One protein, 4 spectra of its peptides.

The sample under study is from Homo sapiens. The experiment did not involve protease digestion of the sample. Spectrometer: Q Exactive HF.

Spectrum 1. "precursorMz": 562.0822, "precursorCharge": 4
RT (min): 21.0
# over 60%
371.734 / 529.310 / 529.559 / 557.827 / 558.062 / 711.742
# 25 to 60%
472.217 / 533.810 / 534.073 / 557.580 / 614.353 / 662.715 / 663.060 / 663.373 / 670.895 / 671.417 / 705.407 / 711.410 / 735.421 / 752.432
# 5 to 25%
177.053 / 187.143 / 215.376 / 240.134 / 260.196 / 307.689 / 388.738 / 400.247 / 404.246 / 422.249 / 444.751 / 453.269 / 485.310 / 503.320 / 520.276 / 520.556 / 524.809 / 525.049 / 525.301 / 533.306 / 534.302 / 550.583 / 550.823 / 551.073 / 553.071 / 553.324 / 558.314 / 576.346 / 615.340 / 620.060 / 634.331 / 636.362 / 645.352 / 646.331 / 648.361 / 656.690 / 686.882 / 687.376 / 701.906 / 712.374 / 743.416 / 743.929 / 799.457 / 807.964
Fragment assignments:
y2	260.20
y4	520.28
y6²⁺	388.74
y11²⁺	701.91
y12²⁺	752.43
b5	614.35
b5²⁺	307.69
b6²⁺	371.73
b7²⁺	422.25
b11²⁺	670.90
b12²⁺	735.42
b13²⁺	799.46
b16³⁺	662.72
b17³⁺	705.41
y7-NH3²⁺	444.75
y10-H2O²⁺	636.36
y12-H2O²⁺	743.42
y12-NH3²⁺	743.93
y13-NH3²⁺	807.96
a2	187.14
parent-H2O⁴⁺	557.58
parent-NH3⁴⁺	557.83
Matches:
* TLRKDKTLLRDEKKMEKL | 0.99

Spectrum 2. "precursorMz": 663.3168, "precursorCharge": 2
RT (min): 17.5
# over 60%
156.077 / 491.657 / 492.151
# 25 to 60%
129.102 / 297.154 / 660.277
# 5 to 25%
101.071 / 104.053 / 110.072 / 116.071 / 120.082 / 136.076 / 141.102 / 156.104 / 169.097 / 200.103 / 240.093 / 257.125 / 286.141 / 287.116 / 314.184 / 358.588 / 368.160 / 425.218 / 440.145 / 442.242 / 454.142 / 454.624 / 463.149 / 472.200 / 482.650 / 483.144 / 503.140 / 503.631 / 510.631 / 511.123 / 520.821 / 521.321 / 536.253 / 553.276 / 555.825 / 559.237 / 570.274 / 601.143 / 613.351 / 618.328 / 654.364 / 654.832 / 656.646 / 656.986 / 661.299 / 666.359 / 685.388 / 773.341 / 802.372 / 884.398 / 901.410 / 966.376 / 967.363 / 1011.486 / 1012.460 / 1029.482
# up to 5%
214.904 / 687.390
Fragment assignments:
y1	156.08
y2	287.12
y4	472.20
y5	559.24
y6	660.28
y8	901.41
y9	1029.48
b2	169.10
b3	297.15
b4	425.22
b5	553.28
b6	666.36
y8-NH3	884.40
y9-H2O	1011.49
y9-NH3	1012.46
y10-H2O²⁺	570.27
b5-NH3	536.25
a2	141.10
immonium Q	101.07
immonium M	104.05
immonium H	110.07
Matches:
* PAQQQITSGQMH | 0.99

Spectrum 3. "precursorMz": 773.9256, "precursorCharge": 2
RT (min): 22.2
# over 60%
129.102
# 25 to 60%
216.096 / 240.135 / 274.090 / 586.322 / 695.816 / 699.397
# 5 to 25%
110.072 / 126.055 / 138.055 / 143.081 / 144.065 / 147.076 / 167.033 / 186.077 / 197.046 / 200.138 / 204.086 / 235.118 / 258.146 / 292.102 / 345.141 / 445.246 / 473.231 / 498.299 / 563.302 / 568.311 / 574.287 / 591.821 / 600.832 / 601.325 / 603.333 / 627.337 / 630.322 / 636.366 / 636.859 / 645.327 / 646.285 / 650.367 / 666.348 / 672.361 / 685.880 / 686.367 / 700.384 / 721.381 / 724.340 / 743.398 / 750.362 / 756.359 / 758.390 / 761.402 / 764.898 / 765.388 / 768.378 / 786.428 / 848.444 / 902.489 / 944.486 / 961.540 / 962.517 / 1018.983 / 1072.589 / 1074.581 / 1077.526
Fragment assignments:
y6	603.33
y8	761.40
y9	848.44
y10	961.54
b2	216.10
b3	345.14
b4	473.23
b5	586.32
b6	699.40
b7	786.43
b9	944.49
b10	1072.59
b11²⁺	600.83
b12²⁺	650.37
b13²⁺	685.88
y8-H2O	743.40
b5-H2O	568.31
b11-H2O²⁺	591.82
Matches:
* SQEKLISSAKQVAAS | 0.99

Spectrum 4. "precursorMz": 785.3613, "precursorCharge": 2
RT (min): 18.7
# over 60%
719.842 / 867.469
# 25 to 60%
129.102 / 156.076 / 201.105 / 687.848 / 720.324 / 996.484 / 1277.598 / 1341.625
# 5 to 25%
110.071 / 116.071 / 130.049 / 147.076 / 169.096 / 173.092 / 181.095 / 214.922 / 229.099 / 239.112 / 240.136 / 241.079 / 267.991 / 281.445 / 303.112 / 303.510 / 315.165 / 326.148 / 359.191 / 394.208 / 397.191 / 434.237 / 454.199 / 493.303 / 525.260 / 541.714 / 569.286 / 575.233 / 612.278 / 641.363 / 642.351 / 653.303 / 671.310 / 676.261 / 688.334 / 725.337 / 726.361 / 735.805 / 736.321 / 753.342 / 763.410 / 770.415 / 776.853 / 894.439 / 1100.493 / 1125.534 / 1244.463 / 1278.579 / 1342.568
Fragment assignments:
y1	156.08
y2	303.11
y5	575.23
y6	676.26
y12	1341.63
y12²⁺	671.31
y13²⁺	719.84
b2	229.10
b3	326.15
b4	397.19
b6	653.30
b8	894.44
y2-CH4SO	239.11
a2	201.11
parent-NH3²⁺	776.85
int. ITSG	359.19
int. PPAQ	394.21
immonium H	110.07
Matches:
* MPPAQQQITSGQM(ox)H | 0.99

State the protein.
Talin-1 (TLN1, Q9Y490).